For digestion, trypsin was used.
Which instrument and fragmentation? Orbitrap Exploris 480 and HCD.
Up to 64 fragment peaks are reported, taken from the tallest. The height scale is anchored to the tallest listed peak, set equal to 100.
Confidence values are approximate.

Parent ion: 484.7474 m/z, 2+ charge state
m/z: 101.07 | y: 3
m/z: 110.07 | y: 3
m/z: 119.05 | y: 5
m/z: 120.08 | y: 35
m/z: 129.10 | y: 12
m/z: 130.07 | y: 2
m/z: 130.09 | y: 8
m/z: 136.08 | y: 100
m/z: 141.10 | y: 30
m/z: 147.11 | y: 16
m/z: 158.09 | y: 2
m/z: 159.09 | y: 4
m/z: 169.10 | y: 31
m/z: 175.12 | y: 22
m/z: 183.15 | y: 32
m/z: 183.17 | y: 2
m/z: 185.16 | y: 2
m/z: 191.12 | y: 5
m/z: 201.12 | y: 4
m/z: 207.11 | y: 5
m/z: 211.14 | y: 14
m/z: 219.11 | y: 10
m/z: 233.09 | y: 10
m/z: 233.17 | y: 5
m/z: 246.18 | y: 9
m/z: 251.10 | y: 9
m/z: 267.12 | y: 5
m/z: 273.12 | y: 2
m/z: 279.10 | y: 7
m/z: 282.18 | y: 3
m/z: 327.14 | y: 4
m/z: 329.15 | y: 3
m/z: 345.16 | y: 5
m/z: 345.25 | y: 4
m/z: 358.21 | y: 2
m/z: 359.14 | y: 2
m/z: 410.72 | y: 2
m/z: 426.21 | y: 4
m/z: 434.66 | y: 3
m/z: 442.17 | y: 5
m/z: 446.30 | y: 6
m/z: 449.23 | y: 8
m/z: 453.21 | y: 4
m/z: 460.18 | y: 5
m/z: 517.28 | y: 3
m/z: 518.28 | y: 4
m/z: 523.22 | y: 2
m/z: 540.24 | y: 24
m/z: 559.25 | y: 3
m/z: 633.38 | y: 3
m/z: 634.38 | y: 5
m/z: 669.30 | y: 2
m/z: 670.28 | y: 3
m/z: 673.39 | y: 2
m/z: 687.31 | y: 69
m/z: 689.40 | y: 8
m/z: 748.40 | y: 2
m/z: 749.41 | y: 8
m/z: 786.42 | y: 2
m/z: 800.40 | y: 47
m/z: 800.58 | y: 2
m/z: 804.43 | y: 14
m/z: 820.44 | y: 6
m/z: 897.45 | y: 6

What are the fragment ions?
175.12: y1
453.21: y3
540.24: y4
687.31: y5
800.40: y6
897.45: y7
449.23: y7 2+
169.10: b2
282.18: b3
158.09: y1-NH3
273.12: y2-NH3
523.22: y4-NH3
669.30: y5-H2O
670.28: y5-NH3
141.10: a2
183.15: int(PL-CO)
211.14: int(PL)
233.09: int(SY-H2O)
251.10: int(SY)
279.10: int(YD)
358.21: int(PLF)
120.08: immonium F
136.08: immonium Y

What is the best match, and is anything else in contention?
APLFSYDR
Probability: 0.99

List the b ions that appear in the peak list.
b2 and b3.

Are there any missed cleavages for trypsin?
None were missed.